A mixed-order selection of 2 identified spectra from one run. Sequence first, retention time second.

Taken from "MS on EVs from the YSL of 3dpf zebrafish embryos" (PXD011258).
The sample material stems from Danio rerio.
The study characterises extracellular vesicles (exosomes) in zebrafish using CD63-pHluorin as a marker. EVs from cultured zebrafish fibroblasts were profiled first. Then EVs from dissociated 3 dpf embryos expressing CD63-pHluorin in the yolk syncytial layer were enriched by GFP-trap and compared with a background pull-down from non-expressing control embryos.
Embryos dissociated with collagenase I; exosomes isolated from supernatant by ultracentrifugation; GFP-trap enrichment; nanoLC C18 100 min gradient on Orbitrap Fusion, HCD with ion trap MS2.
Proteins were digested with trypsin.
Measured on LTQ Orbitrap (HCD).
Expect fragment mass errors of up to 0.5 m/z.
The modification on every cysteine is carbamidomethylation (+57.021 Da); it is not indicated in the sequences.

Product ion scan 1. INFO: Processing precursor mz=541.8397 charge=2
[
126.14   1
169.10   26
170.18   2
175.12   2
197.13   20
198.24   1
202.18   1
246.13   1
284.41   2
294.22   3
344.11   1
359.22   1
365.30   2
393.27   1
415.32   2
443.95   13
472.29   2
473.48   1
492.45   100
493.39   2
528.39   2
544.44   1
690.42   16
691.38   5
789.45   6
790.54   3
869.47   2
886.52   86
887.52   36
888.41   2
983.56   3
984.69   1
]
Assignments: 175.12 (y1 +R), 246.13 (y2 +A), 359.22 (y3 +I), 472.29 (y4 +I), 690.42 (y6 +FA), 789.45 (y7 +V), 886.52 (y8 +P), 443.95 (y8 2+), 983.56 (y9 +P), 492.45 (y9 2+), 197.13 (b2 +VP), 294.22 (b3 +P), 393.27 (b4 +V), 169.10 (a2), 691.38 (y6 13C), 790.54 (y7 13C), 887.52 (y8 13C), 984.69 (y9 13C)
Possible peptides:
#1 VPPVFAIIAR	99%
RT: 108.4 min

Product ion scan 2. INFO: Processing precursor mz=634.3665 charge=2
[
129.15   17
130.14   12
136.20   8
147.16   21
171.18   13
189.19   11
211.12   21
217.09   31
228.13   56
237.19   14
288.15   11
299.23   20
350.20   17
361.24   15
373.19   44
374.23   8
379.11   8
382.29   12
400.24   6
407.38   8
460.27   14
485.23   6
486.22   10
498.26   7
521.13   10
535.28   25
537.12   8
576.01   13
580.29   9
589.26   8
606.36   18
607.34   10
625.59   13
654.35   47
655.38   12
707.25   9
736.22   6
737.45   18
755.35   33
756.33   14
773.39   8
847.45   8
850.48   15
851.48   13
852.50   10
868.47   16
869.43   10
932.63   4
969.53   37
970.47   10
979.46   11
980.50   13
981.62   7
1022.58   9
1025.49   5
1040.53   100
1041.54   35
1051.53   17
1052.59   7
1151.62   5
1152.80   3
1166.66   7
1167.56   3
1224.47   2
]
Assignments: 147.16 (y1 +K), 373.19 (y3 +PE), 486.22 (y4 +L), 654.35 (y6 +PA), 755.35 (y7 +T), 868.47 (y8 +I), 969.53 (y9 +T), 1040.53 (y10 +A), 228.13 (b2 +VQ), 299.23 (b3 +A), 400.24 (b4 +T), 129.15 (y1-H2O), 737.45 (y7-H2O), 850.48 (y8-H2O), 1022.58 (y10-H2O), 1151.62 (y11-NH3), 211.12 (b2-NH3), 382.29 (b4-H2O), 625.59 (prec-H2O 2+), 374.23 (y3 13C), 655.38 (y6 13C), 756.33 (y7 13C), 869.43 (y8 13C), 970.47 (y9 13C), 1041.54 (y10 13C), 1152.80 (y11-NH3 13C)
Possible peptides:
#1 VQATITPALPEK	99%
RT: 59.8 min